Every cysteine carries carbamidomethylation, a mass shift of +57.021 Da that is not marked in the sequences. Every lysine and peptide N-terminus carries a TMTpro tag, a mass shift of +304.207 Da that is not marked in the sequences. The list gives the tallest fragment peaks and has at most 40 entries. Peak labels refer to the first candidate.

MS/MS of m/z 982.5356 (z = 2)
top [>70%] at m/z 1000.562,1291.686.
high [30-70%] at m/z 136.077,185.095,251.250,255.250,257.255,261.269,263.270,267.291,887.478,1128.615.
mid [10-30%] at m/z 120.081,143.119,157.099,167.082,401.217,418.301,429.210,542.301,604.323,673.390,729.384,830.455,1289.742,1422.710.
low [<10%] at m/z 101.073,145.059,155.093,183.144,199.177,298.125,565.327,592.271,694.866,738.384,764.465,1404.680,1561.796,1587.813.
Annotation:
673.39 → y6+
418.30 → b1+ +L
830.46 → b5+
887.48 → b6+ +G
1000.56 → b7+ +I
1128.62 → b8+ +Q
1291.69 → b9+ +Y
542.30 → int(PSMLL)
136.08 → immonium Y
Candidates, best first:
* LPEADGIQYPSMLLL 0.80
* something unlisted 0.20
Precursor neutral mass: 1963.057 Da

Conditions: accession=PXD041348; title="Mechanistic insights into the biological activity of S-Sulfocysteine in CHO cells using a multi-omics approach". Source organism: Cricetulus griseus. Recorded for this sample: run type: fraction series; strain: CHO-K1 GS; material: cells; extract: tryptic peptides, high pH reversed-phase fraction; fraction: fraction 3. The digestion used trypsin. Data were collected on timsTOF Pro.